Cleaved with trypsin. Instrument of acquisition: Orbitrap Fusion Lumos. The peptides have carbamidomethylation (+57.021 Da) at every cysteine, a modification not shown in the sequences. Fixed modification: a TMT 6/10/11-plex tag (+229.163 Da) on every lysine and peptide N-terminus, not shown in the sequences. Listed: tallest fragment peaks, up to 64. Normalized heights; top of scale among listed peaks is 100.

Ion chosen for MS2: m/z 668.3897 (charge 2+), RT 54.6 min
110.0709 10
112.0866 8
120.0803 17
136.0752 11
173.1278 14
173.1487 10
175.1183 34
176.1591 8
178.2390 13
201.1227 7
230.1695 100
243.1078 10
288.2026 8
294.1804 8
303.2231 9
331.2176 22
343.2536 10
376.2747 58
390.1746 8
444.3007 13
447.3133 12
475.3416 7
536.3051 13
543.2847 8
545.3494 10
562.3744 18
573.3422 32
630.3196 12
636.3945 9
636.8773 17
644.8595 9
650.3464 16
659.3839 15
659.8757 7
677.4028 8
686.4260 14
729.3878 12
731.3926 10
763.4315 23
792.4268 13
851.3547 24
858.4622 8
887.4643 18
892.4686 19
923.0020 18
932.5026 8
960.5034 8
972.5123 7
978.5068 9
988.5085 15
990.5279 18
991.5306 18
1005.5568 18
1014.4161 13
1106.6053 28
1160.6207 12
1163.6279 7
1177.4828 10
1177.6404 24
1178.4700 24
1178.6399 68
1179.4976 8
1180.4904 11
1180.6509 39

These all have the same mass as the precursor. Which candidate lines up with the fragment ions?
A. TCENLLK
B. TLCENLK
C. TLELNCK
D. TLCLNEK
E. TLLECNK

C, peptide TLELNCK.

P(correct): 0.99
Fragment assignments:
| m/z | ion |
|---|---|
| 230.17 | cleaved tag |
| 303.22 | a1 |
| 331.22 | b1 |
| 376.27 | y1 |
| 444.30 | b2 |
| 536.31 | y2 |
| 545.35 | a3 |
| 573.34 | b3 |
| 650.35 | y3 |
| 659.38 | p-H2O^2 |
| 659.88 | p-NH3^2 |
| 686.43 | b4 |
| 763.43 | y4 |
| 892.47 | y5 |
| 932.50 | a6 |
| 960.50 | b6 |
| 1005.56 | y6 |